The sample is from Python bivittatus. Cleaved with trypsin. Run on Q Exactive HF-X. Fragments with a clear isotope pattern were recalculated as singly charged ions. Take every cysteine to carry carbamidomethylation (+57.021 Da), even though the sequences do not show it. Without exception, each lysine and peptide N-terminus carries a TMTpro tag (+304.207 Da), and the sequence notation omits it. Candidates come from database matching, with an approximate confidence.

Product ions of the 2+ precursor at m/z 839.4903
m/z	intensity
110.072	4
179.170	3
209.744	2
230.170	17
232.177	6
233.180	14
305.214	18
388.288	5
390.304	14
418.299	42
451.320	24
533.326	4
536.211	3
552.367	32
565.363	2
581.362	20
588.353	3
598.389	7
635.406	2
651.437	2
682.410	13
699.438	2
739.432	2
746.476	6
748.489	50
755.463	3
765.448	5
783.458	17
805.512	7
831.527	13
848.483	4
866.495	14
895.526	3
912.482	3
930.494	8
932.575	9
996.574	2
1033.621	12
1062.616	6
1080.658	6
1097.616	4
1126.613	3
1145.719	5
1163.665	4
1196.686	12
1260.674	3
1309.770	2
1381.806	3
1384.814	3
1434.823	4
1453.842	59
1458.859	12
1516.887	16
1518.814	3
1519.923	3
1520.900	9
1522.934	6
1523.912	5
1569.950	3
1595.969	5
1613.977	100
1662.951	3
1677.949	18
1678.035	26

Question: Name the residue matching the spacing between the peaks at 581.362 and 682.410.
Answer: Delta = 101.048; match: threonine (T) (residue mass 101.048).

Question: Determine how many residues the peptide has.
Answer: Its length is 9 residues.

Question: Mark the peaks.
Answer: 748.489 (y4) | 418.299 (b1) | 552.367 (y2) | 451.320 (y1) | 581.362 (b2) | 305.214 (cleaved tag) | 783.458 (b4) | 866.495 (b5-CH4SO) | 390.304 (a1) | 682.410 (b3) | 831.527 (y5-CH4SO) | 1196.686 (y8-CH4SO) | 1033.621 (y7-CH4SO) | 932.575 (y6-CH4SO) | 930.494 (b5) | 1062.616 (b7-CH4SO) | 765.448 (b4-H2O) | 1097.616 (y7) | 1163.665 (b8-CH4SO) | 755.463 (a4) | 895.526 (y5) | 1260.674 (y8) | 912.482 (b5-H2O) | 1126.613 (b7) | 651.437 (y3) | 996.574 (y6)

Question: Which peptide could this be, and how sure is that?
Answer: LYTTM[Oxidation]PVTK
Estimated probability: 99%